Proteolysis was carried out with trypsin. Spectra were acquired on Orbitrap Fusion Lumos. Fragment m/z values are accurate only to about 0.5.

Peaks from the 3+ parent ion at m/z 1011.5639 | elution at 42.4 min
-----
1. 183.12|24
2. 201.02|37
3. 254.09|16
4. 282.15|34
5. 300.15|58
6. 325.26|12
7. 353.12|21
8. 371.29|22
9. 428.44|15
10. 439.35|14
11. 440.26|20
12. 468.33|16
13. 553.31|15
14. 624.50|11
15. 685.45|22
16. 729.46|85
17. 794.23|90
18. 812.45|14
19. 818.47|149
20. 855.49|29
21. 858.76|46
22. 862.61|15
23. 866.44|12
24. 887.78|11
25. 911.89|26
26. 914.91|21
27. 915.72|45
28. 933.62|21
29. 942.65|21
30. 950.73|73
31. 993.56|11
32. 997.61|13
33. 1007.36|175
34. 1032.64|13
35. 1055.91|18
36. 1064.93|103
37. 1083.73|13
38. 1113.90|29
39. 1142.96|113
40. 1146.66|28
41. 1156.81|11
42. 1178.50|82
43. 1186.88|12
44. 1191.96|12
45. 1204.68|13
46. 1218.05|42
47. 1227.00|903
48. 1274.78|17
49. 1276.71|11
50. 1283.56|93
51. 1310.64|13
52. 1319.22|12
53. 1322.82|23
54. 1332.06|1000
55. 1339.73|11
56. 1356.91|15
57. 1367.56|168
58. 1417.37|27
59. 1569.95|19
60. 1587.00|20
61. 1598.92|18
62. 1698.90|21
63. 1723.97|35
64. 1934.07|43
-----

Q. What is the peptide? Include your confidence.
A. EAVAPLPAGVDLAIEPGRYVVADAGVLLTR
Reliability: 99%

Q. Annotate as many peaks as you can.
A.
- 1332.06: y26^2
- 1227.00: y24^2
- 1007.36: y19^2
- 1367.56: y27^2
- 818.47: y24^3
- 1142.96: y22^2
- 1064.93: y20^2
- 1283.56: y25^2
- 794.23: y15^2
- 729.46: y7
- 1178.50: y23^2
- 950.73: y18^2
- 300.15: b3
- 858.76: y16^2
- 201.02: b2
- 282.15: b3-H2O
- 911.89: y27^3
- 183.12: b2-H2O
- 914.91: y17^2
- 353.12: b4-H2O
- 1698.90: y16-NH3
- 1587.00: y15